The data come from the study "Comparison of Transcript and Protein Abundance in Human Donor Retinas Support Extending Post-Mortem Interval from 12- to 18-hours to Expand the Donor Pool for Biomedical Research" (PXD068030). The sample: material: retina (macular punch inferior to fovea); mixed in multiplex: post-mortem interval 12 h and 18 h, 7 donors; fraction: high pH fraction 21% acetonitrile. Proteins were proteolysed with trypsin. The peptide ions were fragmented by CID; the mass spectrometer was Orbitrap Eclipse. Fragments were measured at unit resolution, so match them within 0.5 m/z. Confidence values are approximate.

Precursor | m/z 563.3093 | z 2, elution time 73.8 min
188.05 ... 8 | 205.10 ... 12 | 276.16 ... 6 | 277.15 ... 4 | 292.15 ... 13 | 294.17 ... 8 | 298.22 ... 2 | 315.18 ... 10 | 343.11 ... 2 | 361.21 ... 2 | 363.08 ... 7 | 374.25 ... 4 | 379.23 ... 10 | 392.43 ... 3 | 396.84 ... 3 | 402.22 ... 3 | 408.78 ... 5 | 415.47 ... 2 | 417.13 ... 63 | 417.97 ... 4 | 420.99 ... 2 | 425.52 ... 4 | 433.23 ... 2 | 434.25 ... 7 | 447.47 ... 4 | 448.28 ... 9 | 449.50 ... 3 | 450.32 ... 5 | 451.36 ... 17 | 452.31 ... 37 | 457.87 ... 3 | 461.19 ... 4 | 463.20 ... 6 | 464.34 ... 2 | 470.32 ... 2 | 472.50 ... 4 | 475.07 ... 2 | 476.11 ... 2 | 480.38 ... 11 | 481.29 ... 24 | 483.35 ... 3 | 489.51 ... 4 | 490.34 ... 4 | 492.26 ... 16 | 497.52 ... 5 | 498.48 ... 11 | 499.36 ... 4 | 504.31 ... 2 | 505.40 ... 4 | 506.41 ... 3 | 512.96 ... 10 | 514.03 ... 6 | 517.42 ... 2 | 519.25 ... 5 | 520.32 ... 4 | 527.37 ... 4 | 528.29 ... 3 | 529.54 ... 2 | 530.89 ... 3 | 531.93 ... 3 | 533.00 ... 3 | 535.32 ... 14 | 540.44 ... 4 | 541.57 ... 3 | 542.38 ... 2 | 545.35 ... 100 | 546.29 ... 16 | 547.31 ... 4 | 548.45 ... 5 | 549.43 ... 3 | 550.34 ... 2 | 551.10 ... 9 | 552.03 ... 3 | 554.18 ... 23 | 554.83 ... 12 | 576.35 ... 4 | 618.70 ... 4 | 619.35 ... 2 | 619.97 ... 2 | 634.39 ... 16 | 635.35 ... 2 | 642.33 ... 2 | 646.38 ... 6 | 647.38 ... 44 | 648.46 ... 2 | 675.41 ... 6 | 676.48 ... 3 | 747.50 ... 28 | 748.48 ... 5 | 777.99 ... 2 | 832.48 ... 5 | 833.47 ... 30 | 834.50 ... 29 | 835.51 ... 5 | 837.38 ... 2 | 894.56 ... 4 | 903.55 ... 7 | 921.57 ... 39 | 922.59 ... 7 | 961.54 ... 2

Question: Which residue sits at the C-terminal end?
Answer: W (tryptophan).

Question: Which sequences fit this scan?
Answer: [TMTpro]-ETVLSSW 0.99

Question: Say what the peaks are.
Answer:
205.10 → y1
292.15 → y2
361.21 → y3-H2O
379.23 → y3
434.25 → b1
492.26 → y4
535.32 → b2
554.18 → p-H2O²⁺
634.39 → b3
635.35 → b3 M+1
747.50 → b4
748.48 → b4 M+1
903.55 → b6-H2O
921.57 → b6
922.59 → b6 M+1

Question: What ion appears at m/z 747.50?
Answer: The ion b4 gives the peak at m/z 747.50; it corresponds to the first 4 residues (ETVL), charge 1+.

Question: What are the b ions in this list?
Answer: b1, b2, b3, b4 and b6.

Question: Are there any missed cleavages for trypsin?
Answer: Zero missed sites.

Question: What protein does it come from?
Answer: Calcium-dependent secretion activator 1 (CADPS, Q9ULU8), residues 231 to 237; the same sequence is also encoded elsewhere (other genes: 1).